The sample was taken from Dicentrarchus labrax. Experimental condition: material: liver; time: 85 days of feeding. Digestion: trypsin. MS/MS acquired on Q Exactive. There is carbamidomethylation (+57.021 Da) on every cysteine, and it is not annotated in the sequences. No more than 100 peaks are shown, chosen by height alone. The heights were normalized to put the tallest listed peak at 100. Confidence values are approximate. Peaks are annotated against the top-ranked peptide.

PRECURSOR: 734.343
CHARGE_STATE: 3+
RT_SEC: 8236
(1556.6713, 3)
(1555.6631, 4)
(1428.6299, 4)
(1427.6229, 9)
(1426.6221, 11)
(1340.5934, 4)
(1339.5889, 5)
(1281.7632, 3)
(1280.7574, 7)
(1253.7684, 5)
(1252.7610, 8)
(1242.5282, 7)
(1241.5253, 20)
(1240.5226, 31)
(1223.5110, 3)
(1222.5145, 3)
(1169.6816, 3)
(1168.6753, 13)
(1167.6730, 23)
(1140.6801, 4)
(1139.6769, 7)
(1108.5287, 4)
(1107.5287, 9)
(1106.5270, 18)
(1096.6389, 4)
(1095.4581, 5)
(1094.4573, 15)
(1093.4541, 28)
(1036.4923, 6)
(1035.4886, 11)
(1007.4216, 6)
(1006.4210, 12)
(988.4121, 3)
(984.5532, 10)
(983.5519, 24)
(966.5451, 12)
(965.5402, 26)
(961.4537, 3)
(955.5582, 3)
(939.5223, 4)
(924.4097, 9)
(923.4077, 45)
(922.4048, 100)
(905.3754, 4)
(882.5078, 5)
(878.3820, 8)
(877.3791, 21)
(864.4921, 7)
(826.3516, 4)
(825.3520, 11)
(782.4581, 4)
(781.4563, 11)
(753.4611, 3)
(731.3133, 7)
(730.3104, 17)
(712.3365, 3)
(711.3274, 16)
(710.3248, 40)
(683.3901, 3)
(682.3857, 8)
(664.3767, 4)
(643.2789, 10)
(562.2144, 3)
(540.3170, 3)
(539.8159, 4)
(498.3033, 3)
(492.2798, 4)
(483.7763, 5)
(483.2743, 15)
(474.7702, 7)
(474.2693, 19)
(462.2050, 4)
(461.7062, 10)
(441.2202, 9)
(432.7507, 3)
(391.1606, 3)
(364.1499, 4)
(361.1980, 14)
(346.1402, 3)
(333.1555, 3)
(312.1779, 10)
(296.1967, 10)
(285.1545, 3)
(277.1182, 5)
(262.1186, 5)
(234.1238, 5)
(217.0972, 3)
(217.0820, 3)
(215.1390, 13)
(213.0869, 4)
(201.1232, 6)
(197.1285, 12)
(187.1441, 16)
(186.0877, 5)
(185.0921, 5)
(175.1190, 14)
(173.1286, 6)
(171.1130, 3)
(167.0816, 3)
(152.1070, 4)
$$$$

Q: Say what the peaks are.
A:
  175.1190 y_1 +R
  312.1779 y_2 +H
  441.2202 y_3 +E
  643.2789 y_5 +SD
  730.3104 y_6 +S
  877.3791 y_7 +F
  1006.4210 y_8 +E
  1093.4541 y_9 +S
  1240.5226 y_10 +F
  1339.5889 y_11 +V
  1426.6221 y_12 +S
  1555.6631 y_13 +E
  215.1390 b_2 +LT
  988.4121 y_8-H2O
  1222.5145 y_10-H2O
  197.1285 b_2-H2O
  296.1967 b_3-H2O
  187.1441 a_2
  285.1545 VAN internal
  333.1555 ANF internal
  346.1402 FES-H2O internal
  364.1499 FES internal
  391.1606 NFE internal
  731.3133 y_6 M+1
  878.3820 y_7 M+1
  1007.4216 y_8 M+1
  1094.4573 y_9 M+1
  1095.4581 y_9 M+2
  1223.5110 y_10-H2O M+1
  1241.5253 y_10 M+1
  1242.5282 y_10 M+2
  1340.5934 y_11 M+1
  1427.6229 y_12 M+1
  1428.6299 y_12 M+2
  1556.6713 y_13 M+1

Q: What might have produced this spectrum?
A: LTVANFESVFSEFSSDEHR
How sure: near certain, 99%

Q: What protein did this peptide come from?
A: Transferrin receptor protein 1 (A0A8P4KNC3), residues 142 to 160; it is shared, with other genes numbering 5.

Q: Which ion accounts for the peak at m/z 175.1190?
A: The annotation at m/z 175.1190 is y_1, which stands for the last residue (R), charge 1+.